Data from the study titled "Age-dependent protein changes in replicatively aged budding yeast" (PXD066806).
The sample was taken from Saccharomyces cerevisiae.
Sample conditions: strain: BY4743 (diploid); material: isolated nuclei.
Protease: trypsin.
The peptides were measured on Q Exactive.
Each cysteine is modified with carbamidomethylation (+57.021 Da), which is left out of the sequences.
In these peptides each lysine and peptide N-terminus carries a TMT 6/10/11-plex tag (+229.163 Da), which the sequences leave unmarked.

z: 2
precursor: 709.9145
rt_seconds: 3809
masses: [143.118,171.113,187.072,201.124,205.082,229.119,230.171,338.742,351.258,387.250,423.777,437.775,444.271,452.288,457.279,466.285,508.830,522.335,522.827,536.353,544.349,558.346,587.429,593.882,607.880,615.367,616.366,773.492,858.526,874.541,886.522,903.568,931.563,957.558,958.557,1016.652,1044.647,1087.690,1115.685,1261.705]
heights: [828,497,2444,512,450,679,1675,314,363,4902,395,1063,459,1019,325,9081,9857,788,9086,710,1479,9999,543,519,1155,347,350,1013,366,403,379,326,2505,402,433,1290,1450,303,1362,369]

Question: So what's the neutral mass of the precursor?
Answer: 1417.814 Da, which is the difference m/z − 1.00728 multiplied by 2.

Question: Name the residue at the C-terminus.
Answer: Glycine, G.

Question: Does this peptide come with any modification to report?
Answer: No modification to report.

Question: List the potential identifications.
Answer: KADTGIAVEG (high)

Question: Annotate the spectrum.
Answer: internal-GI-CO (143.118), internal-GI (171.113), y2-H2O (187.072), internal-VE-CO (201.124), y2 (205.082), internal-VE (229.119), whole tag (230.171), b5-H2O 2+ (457.279), b5 2+ (466.285), b6 2+ (522.827), b7 2+ (558.346), b1 (587.429), b8 2+ (607.880), b3 (773.492), b4 (874.541), a5 (903.568), b5 (931.563), a6 (1016.652), b6 (1044.647), a7 (1087.690), b7 (1115.685)

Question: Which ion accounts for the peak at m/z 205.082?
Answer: The signal at m/z 205.082 corresponds to y2, namely the last 2 residues (EG), charge 1+.